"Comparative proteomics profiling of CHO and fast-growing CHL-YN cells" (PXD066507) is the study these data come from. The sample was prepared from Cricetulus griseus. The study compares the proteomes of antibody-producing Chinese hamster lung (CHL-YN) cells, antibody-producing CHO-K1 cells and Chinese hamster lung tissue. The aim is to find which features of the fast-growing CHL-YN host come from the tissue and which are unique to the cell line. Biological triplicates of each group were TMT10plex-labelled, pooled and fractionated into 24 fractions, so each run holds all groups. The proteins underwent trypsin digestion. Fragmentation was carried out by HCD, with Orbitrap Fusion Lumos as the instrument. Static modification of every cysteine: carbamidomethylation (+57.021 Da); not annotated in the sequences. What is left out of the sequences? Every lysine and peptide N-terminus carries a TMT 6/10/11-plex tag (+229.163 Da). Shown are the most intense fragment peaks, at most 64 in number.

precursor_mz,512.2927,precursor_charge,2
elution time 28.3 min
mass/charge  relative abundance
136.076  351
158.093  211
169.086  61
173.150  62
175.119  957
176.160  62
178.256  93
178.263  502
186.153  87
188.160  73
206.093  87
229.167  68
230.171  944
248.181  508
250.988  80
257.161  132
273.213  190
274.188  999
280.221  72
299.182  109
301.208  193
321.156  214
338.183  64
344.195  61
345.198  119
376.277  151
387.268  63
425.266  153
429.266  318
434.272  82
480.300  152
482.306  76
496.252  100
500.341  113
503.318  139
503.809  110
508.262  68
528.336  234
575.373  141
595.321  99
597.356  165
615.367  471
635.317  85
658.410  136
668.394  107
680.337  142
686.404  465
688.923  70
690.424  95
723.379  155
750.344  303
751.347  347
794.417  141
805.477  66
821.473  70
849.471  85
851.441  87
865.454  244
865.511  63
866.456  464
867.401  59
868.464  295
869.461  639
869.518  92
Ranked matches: {"AQVSAYR": 0.99}
PTMs: only the fixed ones; Elemental formula: C42[13C]4H75N12[15N]O13; Explained intensity: 43%; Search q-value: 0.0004; Protein: Caspase-8 (Casp8, B2CMK5); Residues: 96-102
What each peak is: 136.076 (immonium Y), 158.093 (y1-NH3), 175.119 (y1), 230.171 (whole tag), 273.213 (a1), 301.208 (b1), 321.156 (y2-NH3), 338.183 (y2), 429.266 (b2), 496.252 (y4), 500.341 (a3), 528.336 (b3), 595.321 (y5), 597.356 (b4-H2O), 615.367 (b4), 658.410 (a5), 668.394 (b5-H2O), 686.404 (b5), 723.379 (y6), 821.473 (a6), 849.471 (b6)